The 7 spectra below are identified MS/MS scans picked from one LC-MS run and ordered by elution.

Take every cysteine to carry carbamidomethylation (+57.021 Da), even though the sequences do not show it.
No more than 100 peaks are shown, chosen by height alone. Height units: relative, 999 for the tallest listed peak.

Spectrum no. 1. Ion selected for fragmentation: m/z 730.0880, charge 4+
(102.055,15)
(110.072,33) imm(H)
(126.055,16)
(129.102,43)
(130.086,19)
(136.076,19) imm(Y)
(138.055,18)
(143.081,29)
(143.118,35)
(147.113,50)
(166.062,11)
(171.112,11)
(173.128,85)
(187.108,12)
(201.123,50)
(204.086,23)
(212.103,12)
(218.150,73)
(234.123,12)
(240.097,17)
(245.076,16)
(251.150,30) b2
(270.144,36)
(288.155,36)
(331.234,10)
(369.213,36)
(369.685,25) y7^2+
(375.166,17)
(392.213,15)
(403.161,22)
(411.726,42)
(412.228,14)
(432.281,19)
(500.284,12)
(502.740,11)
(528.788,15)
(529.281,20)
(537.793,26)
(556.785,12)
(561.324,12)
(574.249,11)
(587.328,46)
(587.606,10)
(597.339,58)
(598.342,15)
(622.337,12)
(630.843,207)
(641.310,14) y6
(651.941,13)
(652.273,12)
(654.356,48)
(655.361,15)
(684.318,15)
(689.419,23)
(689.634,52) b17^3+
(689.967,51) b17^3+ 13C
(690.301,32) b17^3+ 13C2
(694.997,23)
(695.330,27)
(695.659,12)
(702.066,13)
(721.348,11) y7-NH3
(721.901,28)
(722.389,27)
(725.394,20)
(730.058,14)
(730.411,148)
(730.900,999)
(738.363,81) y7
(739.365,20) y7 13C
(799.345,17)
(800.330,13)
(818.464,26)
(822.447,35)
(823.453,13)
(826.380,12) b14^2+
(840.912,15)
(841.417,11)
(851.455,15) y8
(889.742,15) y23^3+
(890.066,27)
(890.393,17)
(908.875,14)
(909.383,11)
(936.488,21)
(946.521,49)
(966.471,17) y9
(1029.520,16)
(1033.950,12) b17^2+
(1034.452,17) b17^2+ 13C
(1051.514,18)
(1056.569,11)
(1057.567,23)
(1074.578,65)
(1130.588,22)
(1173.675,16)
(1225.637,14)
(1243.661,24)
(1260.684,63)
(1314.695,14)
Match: LHKDDRDANFHCAAHYDLPSGQHGR (0.90)
Matched intensity: 12%
Bond coverage: 6 of 24
Taxon: Mus musculus
Measured neutral mass: 2916.323 Da
Probably co-isolated: SISVQQEKETIAK/2 at m/z 730.90, with 147.113 -> y1, 201.123 -> b2, 218.150 -> y2, 288.155 -> b3, 331.234 -> y3, 432.281 -> y4, 561.324 -> y5, 689.419 -> y6, 818.464 -> y7, 946.521 -> y8, 1029.520 -> b9, 1074.578 -> y9, 1260.684 -> y11, 1314.695 -> b12

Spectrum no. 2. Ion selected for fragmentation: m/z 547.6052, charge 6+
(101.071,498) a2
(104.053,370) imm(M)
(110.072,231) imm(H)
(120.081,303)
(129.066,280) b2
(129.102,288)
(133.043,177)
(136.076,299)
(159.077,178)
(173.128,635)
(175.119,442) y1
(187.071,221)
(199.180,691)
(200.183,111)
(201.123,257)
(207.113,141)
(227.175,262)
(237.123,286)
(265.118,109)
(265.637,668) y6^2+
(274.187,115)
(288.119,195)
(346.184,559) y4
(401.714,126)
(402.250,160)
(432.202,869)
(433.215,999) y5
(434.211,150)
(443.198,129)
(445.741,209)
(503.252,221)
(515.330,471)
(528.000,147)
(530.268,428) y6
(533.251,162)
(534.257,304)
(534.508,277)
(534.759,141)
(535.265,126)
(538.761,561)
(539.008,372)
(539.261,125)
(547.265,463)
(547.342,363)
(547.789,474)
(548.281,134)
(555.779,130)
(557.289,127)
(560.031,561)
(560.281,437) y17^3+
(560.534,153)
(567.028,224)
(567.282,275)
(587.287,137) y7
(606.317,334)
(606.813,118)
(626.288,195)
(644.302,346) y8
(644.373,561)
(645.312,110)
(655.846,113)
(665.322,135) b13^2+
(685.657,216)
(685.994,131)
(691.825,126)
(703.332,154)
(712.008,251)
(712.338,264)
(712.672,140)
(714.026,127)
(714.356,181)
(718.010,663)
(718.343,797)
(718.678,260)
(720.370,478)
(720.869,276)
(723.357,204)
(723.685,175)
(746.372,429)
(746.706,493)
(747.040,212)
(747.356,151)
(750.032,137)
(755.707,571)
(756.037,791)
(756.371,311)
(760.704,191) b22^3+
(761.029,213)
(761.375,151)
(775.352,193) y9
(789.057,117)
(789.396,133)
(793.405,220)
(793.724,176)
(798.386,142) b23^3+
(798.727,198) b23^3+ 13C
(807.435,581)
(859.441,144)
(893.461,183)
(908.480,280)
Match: GAPPAREPELSHSGSERPEHTGLLMGGPSGGGR (0.90)
Matched intensity: 21%
Bond coverage: 12 of 32
Taxon: Mus musculus
Measured neutral mass: 3279.588 Da

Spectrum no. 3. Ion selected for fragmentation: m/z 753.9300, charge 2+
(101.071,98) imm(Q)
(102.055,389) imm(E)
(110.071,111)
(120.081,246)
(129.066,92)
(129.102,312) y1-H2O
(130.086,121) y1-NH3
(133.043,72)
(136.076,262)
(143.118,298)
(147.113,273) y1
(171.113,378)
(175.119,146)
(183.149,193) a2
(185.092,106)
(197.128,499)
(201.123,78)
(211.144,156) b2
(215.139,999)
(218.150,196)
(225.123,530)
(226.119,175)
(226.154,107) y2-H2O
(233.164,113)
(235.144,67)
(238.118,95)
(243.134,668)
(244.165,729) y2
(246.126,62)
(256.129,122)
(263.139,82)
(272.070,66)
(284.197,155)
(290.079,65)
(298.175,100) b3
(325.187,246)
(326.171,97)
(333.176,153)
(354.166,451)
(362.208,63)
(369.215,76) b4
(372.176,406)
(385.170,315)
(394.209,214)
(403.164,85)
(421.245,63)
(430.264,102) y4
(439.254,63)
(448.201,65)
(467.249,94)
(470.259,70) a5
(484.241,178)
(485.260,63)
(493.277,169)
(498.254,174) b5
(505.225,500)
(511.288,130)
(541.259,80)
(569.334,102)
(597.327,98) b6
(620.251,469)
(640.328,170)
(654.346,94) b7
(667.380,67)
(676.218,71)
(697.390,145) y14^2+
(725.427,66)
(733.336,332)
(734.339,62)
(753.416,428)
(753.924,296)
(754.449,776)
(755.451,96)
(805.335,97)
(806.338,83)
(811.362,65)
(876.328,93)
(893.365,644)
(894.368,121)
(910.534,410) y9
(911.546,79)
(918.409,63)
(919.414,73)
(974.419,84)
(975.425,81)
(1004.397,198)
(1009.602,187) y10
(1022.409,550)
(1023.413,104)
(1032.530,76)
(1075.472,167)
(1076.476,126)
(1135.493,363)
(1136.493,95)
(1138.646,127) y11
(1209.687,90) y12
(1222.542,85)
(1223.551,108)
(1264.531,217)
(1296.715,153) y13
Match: LPSAEVGVPQVSVPK (0.99)
Matched intensity: 21%
Bond coverage: 10 of 14
Taxon: Mus musculus
Measured neutral mass: 1505.845 Da

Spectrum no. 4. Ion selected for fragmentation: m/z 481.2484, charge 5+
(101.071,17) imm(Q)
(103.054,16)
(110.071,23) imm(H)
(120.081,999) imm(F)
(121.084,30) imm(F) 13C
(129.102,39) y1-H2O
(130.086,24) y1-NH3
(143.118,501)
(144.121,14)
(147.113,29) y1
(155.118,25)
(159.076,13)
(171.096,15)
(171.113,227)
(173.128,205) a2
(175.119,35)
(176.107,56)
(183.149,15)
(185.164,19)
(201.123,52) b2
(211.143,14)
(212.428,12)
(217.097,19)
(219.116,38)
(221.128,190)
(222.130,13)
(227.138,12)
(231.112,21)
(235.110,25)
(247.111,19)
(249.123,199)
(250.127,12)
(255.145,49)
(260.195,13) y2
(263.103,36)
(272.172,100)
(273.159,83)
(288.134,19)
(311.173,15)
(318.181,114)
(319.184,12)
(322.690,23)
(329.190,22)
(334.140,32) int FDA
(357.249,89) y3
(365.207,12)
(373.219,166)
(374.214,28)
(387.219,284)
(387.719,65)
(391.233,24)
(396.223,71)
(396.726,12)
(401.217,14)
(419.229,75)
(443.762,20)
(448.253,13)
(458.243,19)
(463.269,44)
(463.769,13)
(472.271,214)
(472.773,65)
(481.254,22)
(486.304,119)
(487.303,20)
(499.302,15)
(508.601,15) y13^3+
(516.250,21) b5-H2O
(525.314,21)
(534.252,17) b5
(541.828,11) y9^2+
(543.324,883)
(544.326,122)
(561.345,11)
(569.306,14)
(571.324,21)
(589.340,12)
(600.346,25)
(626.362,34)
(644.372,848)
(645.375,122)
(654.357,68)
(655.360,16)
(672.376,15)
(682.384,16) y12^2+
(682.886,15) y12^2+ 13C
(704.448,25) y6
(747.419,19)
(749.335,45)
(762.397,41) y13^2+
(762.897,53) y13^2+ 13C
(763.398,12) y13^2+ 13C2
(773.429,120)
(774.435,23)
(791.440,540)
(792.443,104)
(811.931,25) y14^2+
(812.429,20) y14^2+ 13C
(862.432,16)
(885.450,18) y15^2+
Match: TVFDAVM(ox)VCSGHHIQPHLPLK (0.98)
Matched intensity: 22%
Bond coverage: 11 of 20
Taxon: Mus musculus
Measured neutral mass: 2401.206 Da
Probably co-isolated: GLFTGLTPR/2 at m/z 481.28, with 171.113 -> b2, 175.119 -> y1, 272.172 -> y2, 318.181 -> b3, 373.219 -> y3, 419.229 -> b4, 486.304 -> y4, 543.324 -> y5, 644.372 -> y6, 791.440 -> y7

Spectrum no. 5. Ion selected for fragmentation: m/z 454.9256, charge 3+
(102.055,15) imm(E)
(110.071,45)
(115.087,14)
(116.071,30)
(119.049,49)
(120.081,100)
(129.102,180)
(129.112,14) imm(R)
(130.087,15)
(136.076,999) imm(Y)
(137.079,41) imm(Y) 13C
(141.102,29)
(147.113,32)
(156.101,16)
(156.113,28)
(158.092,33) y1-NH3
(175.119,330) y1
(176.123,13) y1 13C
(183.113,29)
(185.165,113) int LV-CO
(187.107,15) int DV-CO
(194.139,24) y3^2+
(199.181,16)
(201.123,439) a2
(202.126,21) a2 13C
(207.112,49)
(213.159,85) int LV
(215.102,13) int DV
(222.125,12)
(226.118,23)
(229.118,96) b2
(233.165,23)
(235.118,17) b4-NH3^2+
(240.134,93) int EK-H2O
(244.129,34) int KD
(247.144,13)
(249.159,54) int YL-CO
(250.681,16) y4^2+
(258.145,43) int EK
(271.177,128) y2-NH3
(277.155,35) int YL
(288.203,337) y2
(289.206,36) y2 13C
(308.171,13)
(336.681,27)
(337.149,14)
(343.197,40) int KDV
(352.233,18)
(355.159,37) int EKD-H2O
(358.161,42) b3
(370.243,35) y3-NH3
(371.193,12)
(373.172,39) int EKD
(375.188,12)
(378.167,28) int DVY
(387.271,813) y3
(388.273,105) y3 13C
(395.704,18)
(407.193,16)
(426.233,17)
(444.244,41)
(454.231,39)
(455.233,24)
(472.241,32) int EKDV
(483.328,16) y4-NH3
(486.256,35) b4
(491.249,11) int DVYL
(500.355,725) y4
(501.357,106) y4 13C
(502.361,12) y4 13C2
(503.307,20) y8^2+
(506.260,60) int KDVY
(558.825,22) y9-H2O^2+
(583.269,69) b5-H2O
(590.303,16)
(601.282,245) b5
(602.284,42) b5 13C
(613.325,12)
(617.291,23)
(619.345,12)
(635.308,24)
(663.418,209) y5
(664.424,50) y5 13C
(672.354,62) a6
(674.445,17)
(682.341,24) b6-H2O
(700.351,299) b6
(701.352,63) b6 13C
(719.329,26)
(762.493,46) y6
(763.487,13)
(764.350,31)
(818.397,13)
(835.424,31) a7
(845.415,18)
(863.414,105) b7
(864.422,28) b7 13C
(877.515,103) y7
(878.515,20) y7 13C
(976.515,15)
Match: DLEKDVYLVIR (0.99)
Matched intensity: 85%
Bond coverage: 9 of 10
Taxon: Mus musculus
Measured neutral mass: 1361.755 Da

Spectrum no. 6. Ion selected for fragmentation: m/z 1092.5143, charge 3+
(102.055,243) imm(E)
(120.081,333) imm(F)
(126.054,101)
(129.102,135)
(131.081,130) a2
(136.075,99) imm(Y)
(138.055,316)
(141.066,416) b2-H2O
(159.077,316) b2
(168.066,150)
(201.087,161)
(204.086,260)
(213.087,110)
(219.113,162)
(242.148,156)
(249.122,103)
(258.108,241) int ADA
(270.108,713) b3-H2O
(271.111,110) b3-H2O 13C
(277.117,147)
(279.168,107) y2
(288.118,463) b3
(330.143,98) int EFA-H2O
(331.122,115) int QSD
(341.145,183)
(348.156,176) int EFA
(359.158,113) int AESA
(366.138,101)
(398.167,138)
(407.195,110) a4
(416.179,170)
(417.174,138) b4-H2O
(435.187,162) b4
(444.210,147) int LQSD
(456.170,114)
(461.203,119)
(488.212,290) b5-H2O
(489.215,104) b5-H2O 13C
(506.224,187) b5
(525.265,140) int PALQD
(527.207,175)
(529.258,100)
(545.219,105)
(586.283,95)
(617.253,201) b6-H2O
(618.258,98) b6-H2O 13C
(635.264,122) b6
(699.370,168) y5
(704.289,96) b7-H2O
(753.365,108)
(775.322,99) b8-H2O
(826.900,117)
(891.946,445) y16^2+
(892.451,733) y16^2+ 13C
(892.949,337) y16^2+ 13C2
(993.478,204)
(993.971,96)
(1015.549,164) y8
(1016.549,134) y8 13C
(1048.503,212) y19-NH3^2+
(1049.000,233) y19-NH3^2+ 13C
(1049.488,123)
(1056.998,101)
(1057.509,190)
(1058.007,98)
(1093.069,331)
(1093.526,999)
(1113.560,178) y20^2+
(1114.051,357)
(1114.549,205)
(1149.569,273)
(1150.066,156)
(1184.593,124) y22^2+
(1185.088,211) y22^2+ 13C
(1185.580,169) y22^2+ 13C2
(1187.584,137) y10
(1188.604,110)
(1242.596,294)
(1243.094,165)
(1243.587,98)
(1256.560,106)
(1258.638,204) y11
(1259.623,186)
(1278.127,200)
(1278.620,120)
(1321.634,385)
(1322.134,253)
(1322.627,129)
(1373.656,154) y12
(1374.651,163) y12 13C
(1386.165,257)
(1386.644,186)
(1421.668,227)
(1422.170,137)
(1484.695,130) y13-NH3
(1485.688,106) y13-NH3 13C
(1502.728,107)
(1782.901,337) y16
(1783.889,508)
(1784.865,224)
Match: GTEFAESADAALQSDPALQDAGDTSKKEYFI (0.99)
Matched intensity: 49%
Bond coverage: 14 of 30
Taxon: Mus musculus
Measured neutral mass: 3274.521 Da

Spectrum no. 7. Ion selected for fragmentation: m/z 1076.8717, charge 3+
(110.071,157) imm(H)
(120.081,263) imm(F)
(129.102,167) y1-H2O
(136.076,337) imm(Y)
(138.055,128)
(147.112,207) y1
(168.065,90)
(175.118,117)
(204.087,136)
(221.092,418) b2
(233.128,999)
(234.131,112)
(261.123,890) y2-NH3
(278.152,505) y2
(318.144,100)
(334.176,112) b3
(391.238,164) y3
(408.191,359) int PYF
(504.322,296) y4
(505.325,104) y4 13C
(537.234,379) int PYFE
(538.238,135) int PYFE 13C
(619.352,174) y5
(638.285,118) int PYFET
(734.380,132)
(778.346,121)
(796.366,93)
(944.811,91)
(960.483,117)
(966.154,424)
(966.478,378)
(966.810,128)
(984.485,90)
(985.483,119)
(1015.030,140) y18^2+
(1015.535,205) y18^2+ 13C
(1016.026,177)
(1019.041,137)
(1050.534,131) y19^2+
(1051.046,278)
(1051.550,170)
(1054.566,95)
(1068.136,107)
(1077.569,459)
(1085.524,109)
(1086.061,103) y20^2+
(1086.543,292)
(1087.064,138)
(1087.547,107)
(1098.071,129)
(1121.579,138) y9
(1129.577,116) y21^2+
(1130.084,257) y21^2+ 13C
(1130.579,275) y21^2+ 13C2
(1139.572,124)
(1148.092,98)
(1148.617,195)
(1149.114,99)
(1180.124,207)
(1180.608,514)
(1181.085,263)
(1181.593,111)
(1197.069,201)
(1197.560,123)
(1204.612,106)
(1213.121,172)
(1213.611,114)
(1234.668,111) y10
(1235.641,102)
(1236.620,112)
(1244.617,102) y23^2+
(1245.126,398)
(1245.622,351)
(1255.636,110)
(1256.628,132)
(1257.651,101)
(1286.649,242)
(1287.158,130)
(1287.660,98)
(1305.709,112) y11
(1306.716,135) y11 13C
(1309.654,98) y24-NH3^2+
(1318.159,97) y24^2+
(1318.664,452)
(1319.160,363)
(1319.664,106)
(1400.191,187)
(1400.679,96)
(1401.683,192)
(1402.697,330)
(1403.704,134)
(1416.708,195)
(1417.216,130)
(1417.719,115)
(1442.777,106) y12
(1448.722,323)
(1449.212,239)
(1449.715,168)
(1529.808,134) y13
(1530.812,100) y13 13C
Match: YGIPYFETSAANGTNISHAIEM(ox)LLDLIMK (0.99)
Matched intensity: 36%
Bond coverage: 18 of 28
Taxon: Mus musculus
Measured neutral mass: 3227.593 Da

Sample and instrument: Sampled organism(s): Mus musculus. Proteins were proteolysed with trypsin.